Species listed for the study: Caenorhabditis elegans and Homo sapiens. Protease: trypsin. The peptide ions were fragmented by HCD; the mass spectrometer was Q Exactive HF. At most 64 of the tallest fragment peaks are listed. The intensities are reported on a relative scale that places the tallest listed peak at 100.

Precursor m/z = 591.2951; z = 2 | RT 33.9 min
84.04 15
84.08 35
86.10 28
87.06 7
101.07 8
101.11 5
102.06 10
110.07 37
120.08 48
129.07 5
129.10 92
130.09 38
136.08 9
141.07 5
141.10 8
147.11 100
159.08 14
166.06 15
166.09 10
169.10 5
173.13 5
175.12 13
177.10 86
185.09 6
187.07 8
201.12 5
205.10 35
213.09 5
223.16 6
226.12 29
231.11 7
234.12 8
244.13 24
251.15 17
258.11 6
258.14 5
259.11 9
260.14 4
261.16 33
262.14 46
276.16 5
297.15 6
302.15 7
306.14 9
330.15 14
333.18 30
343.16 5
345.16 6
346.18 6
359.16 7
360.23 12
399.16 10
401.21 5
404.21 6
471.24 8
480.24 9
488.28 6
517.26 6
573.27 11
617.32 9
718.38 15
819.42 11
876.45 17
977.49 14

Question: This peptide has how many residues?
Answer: The peptide has 11 residues.

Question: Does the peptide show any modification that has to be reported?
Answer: No modification to report.

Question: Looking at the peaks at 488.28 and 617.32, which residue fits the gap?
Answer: Observed 129.04, residue mass 129.04, matched to glutamate (E).

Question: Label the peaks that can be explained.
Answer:
147.11 y1
129.10 y1-H2O
177.10 a2
120.08 immonium F
130.09 y1-NH3
84.08 immonium K-NH3
205.10 b2
261.16 y2
244.13 y2-NH3
876.45 y8
718.38 y6
84.04 immonium E-H2O
159.08 int. TG
977.49 y9
360.23 y3
819.42 y7
102.06 immonium E
306.14 b3
480.24 y9-H2O^2+
617.32 y5
101.07 immonium Q
87.06 immonium N
359.16 int. TEQ
488.28 y4
345.16 b4-H2O
258.11 int. EQ
141.07 int. TG-H2O
401.21 y7-H2O^2+
101.11 immonium K

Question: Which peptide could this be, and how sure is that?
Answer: GFTGTTEQVNK
Match probability: 99%

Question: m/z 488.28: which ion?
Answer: The peak at m/z 488.28 is y4: the last 4 residues (QVNK), charge 1+.